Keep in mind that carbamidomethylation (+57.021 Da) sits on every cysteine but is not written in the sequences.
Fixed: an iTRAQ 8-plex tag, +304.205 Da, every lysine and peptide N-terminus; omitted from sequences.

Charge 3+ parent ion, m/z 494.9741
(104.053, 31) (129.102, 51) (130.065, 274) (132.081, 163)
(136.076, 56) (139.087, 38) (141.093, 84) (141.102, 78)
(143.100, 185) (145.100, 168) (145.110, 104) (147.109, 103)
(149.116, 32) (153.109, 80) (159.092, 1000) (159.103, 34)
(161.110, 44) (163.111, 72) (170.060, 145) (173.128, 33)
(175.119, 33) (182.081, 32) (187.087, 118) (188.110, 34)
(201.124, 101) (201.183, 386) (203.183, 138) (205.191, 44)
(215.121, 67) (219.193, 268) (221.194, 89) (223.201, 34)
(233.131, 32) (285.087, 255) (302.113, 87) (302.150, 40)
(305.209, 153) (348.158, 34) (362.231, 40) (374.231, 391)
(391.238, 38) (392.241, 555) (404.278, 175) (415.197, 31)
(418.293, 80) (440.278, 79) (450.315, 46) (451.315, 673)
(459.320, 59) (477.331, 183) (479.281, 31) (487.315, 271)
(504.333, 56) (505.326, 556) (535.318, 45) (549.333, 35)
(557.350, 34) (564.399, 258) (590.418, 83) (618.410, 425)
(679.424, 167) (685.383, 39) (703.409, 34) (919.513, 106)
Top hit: SILWDLK (confidence 0.99)
Elemental formula: C56[13C]14H115N15[15N]2O17
Calculated monoisotopic mass: 1481.9067 Da
Intensity explained: 49%
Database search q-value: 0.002
Organism: Homo sapiens
Observed mass: 1481.900 Da
Stretches of unproven order: none
Labelled peaks:
immonium W: 159.09
int WD: 302.11
cleaved tag: 305.21
b1+: 392.24
int LWD: 415.20
y1+: 451.32
a2+: 477.33
b2-H2O+: 487.32
b2+: 505.33
y2+: 564.40
a3+: 590.42
b3+: 618.41
y3+: 679.42
b5+: 919.51

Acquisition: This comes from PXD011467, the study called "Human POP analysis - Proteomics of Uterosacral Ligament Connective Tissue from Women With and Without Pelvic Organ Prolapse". Species: Homo sapiens. Recorded for this sample: material: uterosacral ligament connective tissue. Proteins were subjected to digestion with trypsin. Spectra from Q Exactive.